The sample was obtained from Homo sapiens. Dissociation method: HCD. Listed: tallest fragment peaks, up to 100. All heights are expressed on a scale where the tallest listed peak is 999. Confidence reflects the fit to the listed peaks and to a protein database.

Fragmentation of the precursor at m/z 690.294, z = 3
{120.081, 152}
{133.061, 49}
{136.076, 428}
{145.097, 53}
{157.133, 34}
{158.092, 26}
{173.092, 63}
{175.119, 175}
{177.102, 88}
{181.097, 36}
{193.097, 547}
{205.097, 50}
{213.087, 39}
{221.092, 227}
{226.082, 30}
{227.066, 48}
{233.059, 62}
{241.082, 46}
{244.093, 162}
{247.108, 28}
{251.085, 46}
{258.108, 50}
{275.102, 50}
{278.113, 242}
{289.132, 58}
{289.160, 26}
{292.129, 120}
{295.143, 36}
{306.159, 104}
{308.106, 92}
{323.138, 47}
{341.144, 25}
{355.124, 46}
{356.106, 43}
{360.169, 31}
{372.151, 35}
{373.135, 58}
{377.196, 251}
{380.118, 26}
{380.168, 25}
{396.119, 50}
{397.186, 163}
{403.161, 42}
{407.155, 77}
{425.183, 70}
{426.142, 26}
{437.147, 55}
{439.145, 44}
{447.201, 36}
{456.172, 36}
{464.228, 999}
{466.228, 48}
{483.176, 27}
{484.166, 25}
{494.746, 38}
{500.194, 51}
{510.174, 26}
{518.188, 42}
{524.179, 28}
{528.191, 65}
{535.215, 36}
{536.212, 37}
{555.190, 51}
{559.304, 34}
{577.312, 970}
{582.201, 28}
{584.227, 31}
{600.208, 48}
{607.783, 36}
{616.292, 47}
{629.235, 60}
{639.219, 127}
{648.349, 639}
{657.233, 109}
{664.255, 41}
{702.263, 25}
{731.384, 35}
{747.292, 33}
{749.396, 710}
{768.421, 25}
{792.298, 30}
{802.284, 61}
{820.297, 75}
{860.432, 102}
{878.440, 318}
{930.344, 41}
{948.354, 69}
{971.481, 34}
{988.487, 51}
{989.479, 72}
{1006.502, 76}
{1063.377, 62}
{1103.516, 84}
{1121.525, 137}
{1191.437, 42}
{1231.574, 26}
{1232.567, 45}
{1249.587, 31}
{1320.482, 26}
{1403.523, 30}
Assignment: YGFC[+57.0215]EYQDQETALSAMR (prob. 99%)
PTMs: carbamidomethylation on C4
Elemental formula: C88H129N23O31S2
Calculated monoisotopic mass: 2067.8666 Da
Bonds covered: 14 of 16
Fragment ions:
120.081	imm. F
136.076	imm. Y
145.097	TA-28 internal
158.092	y1-17
173.092	TA internal
175.119	y1
177.102	GF-28 internal
193.097	a2
205.097	GF internal
221.092	b2
244.093	QD internal
258.108	QE internal
289.132	y2-17
289.160	y5^2+
292.129	YQ internal
306.159	y2
308.106	FC[+57.0215] internal
355.124	DQE-18 internal
360.169	y3-17
372.151	QDQ internal
373.135	DQE internal
377.196	y3
407.155	YQD internal
437.147	FC[+57.0215]E internal
447.201	y4-17
464.228	y4
494.746	y9-18^2+
500.194	a4
528.191	b4
535.215	YQDQ internal
559.304	y5-18
577.312	y5
600.208	FC[+57.0215]EY internal
616.292	y11-18^2+
629.235	a5
639.219	b5-18
648.349	y6
657.233	b5
731.384	y7-18
749.396	y7
792.298	a6
802.284	b6-18
820.297	b6
860.432	y8-18
878.440	y8
930.344	b7-18
948.354	b7
988.487	y9-18
989.479	y9-17
1006.502	y9
1063.377	b8
1103.516	y10-18
1121.525	y10
1191.437	b9
1231.574	y11-18
1232.567	y11-17
1249.587	y11
1320.482	b10
1403.523	b11-18